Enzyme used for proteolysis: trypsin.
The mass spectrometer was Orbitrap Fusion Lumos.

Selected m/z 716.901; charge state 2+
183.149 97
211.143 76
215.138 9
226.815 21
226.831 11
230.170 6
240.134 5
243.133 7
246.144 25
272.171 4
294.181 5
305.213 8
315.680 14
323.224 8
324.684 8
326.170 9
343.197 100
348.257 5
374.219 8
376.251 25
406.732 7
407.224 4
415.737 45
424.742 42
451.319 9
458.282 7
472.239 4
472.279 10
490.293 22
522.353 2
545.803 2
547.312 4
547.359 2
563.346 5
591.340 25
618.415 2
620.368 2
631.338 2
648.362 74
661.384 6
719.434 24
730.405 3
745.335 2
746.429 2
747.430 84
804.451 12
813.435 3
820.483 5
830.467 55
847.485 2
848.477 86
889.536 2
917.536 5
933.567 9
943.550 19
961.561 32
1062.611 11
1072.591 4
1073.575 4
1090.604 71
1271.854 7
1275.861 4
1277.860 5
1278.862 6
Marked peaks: 246.144 (y2) | 343.197 (y3) | 472.239 (y4) | 376.251 (b1) | 490.293 (b2) | 591.340 (b3) | 648.362 (b4) | 747.430 (b5) | 848.477 (b6) | 961.561 (b7) | 1090.604 (b8) | 326.170 (y3-NH3) | 472.279 (b2-H2O) | 631.338 (b4-NH3) | 730.405 (b5-NH3) | 830.467 (b6-H2O) | 943.550 (b7-H2O) | 1072.591 (b8-H2O) | 1073.575 (b8-NH3) | 348.257 (a1) | 563.346 (a3) | 620.368 (a4) | 719.434 (a5) | 820.483 (a6) | 933.567 (a7) | 1062.611 (a8) | 183.149 (int(PI-CO)) | 211.143 (int(PI)) | 215.138 (int(TL)) | 243.133 (int(LE)) | 305.213 (cleaved tag)
Ranked matches:
1. (tmtpro)-ANTGVTLEPIN (0.99)
Modified residues: a TMTpro tag on the N-terminus
Theoretical neutral mass: 1431.7894 Da
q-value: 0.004